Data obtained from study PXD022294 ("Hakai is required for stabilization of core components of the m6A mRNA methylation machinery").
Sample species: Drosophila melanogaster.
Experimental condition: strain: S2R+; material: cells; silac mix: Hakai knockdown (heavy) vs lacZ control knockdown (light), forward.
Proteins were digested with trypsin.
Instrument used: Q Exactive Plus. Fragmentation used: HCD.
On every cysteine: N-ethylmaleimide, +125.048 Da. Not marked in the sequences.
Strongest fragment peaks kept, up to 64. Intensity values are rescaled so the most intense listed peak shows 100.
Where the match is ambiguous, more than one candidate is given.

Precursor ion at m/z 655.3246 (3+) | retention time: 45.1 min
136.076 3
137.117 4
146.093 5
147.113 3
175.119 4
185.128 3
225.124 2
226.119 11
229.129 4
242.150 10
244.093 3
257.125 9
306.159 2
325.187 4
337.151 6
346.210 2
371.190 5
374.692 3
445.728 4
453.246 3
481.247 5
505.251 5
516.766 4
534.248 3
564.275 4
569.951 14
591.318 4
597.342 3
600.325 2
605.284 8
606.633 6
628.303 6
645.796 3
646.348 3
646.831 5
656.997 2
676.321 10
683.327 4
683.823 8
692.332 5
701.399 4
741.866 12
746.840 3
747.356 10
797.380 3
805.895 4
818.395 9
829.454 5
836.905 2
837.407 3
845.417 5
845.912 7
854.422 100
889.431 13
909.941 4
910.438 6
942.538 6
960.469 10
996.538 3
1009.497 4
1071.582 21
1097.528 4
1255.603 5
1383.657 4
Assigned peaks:
175.119: y1
306.159: y2
534.248: y4
605.284: y5
676.321: y6
747.356: y7
818.395: y8
889.431: y9
960.469: y10
1097.528: y11
1255.603: y13
628.303: y13(2+)
1383.657: y14
692.332: y14(2+)
741.866: y15(2+)
805.895: y16(2+)
854.422: y17(2+)
569.951: y17(3+)
257.125: b3
683.327: y14-H2O(2+)
683.823: y14-NH3(2+)
797.380: y16-NH3(2+)
845.417: y17-H2O(2+)
845.912: y17-NH3(2+)
909.941: y18-NH3(2+)
337.151: b4-NH3
564.275: b6-NH3
229.129: a3
226.119: internal-QP
325.187: internal-PQV
453.246: internal-QPQV
910.438: y18-NH3(2+) M+1
Best match: GAQPQVQGTHAAAAAANNMR
Posterior probability: 99%
Calculated monoisotopic mass: 1962.9442 Da
Mass error: +3.9 ppm
Matched intensity: 68%
Bond coverage: 15 of 19
Taxon: Drosophila melanogaster
Observed mass: 1962.952 Da
Residues whose order the peaks leave open: G1-Q3, G8-T9